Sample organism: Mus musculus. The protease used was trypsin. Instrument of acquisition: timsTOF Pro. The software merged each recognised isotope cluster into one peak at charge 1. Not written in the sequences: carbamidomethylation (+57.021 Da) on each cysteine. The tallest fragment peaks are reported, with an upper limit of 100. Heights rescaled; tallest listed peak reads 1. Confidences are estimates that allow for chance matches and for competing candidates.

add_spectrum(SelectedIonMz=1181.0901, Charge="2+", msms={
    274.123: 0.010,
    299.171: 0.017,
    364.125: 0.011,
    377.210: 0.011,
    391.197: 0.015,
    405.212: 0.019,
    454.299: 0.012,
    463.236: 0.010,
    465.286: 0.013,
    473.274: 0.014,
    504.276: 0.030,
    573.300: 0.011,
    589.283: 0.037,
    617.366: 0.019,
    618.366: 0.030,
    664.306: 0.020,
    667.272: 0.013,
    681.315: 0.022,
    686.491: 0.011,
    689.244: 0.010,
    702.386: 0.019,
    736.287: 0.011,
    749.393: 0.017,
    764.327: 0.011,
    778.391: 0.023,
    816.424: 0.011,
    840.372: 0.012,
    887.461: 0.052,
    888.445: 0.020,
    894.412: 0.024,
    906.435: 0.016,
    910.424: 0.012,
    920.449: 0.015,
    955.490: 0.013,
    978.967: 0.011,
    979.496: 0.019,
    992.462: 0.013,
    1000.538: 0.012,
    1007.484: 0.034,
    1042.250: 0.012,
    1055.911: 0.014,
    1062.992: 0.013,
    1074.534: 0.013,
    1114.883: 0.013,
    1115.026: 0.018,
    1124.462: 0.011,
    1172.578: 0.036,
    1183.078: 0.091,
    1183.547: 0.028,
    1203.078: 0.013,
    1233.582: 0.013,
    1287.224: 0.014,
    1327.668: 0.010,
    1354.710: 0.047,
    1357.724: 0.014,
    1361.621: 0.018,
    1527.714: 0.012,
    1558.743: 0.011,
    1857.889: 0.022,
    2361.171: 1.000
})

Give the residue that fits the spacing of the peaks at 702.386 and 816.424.
For a gap of 114.038, the match is asparagine (N), with residue mass 114.043.

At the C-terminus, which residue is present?
R (arginine).

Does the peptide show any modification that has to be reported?
None.

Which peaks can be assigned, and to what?
y5 = 589.283, y6 = 702.386, y7 = 816.424, y8 = 887.461, y9 = 1000.538, y12 = 1354.710, y16 = 1857.889, b4 = 405.212, b5 = 504.276, b6 = 617.366, b8 = 906.435, b9 = 1007.484, b11 = 1233.582, b12 = 1361.621, y16-H2O²⁺ = 920.449, b3-H2O = 274.123, b8-H2O = 888.445, parent-NH3²⁺ = 1172.578, parent = 2361.171, IAN internal = 299.171

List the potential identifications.
1) YGALVICETPEQIANLEEVGR (confidence 99%)

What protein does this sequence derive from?
Elongation factor Ts, mitochondrial (Tsfm, Q9CZR8), residues 233 to 253.

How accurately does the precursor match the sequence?
-1.1 ppm, based on a calculated m/z of 1181.0914.

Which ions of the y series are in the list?
y5, y6, y7, y8, y9, y12 and y16.